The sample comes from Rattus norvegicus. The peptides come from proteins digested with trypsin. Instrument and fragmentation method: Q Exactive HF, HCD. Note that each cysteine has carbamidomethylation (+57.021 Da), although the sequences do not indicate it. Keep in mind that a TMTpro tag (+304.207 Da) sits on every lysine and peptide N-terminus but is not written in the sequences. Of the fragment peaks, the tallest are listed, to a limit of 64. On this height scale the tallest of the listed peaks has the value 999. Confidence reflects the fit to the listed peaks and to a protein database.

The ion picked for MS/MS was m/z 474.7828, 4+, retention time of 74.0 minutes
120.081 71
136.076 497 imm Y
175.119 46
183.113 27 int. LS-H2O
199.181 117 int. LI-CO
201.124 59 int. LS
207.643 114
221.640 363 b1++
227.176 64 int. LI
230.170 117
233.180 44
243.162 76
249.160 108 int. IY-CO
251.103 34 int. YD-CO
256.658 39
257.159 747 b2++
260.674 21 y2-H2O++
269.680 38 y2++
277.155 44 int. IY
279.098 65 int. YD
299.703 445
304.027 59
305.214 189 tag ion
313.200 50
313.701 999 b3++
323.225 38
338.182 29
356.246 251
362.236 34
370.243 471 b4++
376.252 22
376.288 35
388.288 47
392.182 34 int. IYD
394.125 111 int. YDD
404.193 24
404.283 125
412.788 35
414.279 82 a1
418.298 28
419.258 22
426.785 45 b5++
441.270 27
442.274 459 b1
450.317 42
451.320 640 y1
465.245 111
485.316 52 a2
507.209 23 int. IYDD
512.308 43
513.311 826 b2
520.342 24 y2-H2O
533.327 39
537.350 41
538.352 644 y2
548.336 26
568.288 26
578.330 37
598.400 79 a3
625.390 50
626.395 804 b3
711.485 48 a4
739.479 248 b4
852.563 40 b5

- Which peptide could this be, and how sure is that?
  * HALIIYDDLSK (confidence 0.99)

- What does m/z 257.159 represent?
  The ion at m/z 257.159 is b2++, corresponding to the first 2 residues (HA), charge 2+.